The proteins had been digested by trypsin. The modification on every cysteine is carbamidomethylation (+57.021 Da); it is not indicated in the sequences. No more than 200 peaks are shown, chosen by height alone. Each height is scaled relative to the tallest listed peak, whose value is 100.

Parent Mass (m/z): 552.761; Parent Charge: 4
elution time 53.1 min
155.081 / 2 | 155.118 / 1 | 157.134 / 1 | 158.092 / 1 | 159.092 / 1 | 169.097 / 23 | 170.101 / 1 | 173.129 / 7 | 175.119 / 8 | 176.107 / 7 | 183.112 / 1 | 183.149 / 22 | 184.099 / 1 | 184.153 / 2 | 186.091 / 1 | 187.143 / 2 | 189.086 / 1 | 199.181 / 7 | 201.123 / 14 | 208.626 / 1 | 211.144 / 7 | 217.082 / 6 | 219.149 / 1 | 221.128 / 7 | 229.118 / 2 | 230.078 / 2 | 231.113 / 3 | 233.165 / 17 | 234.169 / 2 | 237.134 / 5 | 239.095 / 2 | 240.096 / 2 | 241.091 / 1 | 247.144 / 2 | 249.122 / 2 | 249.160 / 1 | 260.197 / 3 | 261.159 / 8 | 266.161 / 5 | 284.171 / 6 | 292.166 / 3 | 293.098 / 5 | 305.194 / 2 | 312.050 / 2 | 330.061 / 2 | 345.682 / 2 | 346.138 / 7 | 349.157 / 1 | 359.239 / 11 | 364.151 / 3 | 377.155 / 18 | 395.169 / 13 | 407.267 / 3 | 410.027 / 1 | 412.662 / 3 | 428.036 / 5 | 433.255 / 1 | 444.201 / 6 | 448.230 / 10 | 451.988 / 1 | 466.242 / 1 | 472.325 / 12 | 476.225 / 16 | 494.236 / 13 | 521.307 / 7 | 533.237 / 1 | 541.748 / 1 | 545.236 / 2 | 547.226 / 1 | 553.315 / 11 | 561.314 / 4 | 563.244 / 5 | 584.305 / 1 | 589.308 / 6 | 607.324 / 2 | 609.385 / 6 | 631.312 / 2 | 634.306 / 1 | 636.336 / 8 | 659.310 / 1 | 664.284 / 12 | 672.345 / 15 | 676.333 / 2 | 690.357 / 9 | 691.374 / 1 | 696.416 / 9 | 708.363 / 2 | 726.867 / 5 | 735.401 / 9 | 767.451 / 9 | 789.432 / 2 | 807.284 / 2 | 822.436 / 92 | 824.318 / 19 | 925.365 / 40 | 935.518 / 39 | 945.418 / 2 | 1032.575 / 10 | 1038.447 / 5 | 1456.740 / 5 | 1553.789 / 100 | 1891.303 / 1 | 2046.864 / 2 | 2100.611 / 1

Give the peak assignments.
240.096 = b(2)-H2O | 266.161 = y(2)-H2O | 284.171 = y(2) | 345.682 = b(6)-H2O++ | 346.138 = int. FTD-H2O | 364.151 = int. FTD | 377.155 = b(3)-H2O | 395.169 = b(3) | 412.662 = y(6)++ | 444.201 = y(3) | 466.242 = a(4) | 476.225 = b(4)-H2O | 494.236 = b(4) | 589.308 = b(5)-H2O | 607.324 = b(5) | 664.284 = y(5) | 690.357 = b(6)-H2O | 708.363 = b(6) | 789.432 = b(7)-H2O | 807.284 = y(6)-NH3 | 824.318 = y(6) | 925.365 = y(7) | 1038.447 = y(8)

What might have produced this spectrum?
1. EQHVITVFTDITCGYCHK - 0.99

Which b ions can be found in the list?
b3, b4, b5 and b6.

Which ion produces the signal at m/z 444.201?
The identity of the m/z 444.201 peak is y(3): the last 3 residues (CHK), charge 1+.

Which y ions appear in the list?
y2, y3, y5, y6, y7 and y8.